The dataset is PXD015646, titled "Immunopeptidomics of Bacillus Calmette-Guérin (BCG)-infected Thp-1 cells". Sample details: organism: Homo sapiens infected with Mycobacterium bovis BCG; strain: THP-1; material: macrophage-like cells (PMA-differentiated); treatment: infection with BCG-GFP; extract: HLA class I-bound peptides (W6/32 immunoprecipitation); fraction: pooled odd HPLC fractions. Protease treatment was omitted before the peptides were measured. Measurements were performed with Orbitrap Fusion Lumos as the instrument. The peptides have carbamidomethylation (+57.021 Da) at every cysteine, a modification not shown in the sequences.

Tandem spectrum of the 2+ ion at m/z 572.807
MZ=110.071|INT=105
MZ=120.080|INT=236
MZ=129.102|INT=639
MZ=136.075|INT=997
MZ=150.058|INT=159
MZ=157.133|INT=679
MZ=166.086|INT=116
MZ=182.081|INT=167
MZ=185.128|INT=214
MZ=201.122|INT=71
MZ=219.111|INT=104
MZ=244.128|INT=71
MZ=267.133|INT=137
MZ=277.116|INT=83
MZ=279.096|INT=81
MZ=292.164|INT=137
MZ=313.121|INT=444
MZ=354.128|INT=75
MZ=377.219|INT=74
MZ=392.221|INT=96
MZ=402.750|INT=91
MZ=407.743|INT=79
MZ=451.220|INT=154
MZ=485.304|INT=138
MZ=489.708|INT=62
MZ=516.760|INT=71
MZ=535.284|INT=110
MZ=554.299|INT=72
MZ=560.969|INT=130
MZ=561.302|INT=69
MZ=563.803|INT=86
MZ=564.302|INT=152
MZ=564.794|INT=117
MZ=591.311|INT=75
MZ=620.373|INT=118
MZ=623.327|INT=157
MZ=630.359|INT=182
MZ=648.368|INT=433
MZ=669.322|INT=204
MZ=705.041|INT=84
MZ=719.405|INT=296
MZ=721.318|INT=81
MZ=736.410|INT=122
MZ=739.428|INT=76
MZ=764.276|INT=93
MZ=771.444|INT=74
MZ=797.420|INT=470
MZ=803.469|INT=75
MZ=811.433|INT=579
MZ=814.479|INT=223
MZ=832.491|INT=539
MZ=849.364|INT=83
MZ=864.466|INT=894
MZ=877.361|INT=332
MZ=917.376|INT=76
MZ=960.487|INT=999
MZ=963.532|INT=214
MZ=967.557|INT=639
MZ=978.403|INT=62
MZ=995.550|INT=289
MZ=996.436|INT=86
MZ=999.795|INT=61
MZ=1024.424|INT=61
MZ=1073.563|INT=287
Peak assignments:
150.06  y1
313.12  y2
554.30  y4
669.32  y5
797.42  y6
960.49  y7
1073.56  y8
185.13  b2
591.31  b5
719.41  b6
832.49  b7
995.55  b8
814.48  b7-H2O
407.74  b7-H2O^2
157.13  a2
967.56  a8
563.80  precursor-H2O^2
244.13  int. KD
292.16  int. YK
485.30  int. KDKI
535.28  int. YKDK
136.08  imm. Y
Sequence: ALYKDKIYM
Reliability: 99%
Modified residues: none
Molecular formula: C54H85N11O14S
Calculated mass: 1143.5998 Da
Matched intensity: 52%
Bonds covered: 8 of 8
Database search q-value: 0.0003